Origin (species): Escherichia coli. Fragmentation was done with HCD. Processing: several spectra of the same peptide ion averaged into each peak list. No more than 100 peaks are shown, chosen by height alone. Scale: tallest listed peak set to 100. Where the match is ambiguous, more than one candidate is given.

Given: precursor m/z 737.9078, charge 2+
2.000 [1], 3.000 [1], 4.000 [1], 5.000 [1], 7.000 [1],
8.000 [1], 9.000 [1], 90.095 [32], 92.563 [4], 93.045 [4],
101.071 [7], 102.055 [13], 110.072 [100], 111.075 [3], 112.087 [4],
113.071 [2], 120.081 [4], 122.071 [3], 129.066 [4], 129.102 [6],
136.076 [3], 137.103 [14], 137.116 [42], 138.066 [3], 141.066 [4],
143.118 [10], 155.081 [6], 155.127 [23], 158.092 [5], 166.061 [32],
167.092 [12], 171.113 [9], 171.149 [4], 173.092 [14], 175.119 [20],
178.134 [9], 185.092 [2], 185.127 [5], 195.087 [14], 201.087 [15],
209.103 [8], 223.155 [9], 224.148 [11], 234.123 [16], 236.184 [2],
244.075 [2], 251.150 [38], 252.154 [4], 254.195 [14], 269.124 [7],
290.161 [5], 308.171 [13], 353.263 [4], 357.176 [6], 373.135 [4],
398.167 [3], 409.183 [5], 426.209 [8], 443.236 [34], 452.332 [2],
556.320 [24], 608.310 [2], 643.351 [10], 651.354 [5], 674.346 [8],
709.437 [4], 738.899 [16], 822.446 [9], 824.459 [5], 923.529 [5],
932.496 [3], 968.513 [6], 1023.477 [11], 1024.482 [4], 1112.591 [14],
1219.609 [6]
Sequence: AEGASK[Label:13C(6)15N(2)]VDGAEVVVK[Label:13C(6)15N(2)] - very likely
Cleavages seen: 8 of 14
From protein: NAD(P)H dehydrogenase (quinone) (wrbA, P0A8G6)
Protein's organism: Escherichia coli
Order taken from the database: A1-E2, G3-K6, G9-E11
Fragment matches: 155.127 y1 | 254.195 y2 | 353.263 y3 | 452.332 y4 | 709.437 y7 | 824.459 y8 | 923.529 y9 | 201.087 b2 | 651.354 b7 | 1023.477 b11 | 137.116 y1-H2O | 236.184 y2-H2O | 398.167 b5-H2O | 173.092 a2 | 102.055 imm E | 1024.482 b11 iso1